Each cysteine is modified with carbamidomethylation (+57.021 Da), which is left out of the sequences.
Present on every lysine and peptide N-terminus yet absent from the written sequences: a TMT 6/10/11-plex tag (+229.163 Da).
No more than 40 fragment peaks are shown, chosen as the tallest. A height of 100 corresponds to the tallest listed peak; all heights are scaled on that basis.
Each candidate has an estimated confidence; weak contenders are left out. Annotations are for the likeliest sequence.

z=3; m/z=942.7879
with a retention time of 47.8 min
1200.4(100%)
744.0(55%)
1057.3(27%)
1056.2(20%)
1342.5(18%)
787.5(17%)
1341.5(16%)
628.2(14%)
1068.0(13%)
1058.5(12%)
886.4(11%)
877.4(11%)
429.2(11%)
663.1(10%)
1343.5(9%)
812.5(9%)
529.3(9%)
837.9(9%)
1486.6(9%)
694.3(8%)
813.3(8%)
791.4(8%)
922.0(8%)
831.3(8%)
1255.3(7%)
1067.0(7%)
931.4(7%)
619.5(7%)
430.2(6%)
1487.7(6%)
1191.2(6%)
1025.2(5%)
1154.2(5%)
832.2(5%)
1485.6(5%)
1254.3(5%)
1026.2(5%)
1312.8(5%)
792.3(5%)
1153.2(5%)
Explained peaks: 429.2: y4, 694.3: y7 +PPA, 831.3: y8 +H, 1056.2: y10 +PQ, 1485.6: y14, 628.2: b4, 791.4: b5 +Y, 1341.5: b10, 812.5: b13 2+ +PQG, 886.4: b14 2+ +M(ox), 1067.0: b17 2+ +PQH, 529.3: a3, 877.4: b14-NH3 2+ or b14-H2O 2+, 792.3: b5 isotope
Leading candidate: QQAAYYAQTSPQGM(ox)PQHPPAPQGQ (strong)
Calculated mass: 2825.3394 Da | Error: +0.9 ppm | Protein match: Far upstream element-binding protein 1 (FUBP1, Q96AE4) | Protein's organism: Homo sapiens | Neutral mass: 2825.342 Da

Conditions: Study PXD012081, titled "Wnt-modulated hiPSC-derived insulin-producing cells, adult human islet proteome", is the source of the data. The analysed material came from Homo sapiens. Sample details: run type: fraction series; material: hiPSC-derived pancreatic endocrine cells and adult pancreatic islets (mixed in TMT pool); extract: basic pH reversed-phase peptide fraction. Peptides were generated by digestion with trypsin. The instrument in this experiment was Orbitrap Fusion; ions were fragmented by CID. MS2 resolution: low (0.5 m/z tolerance).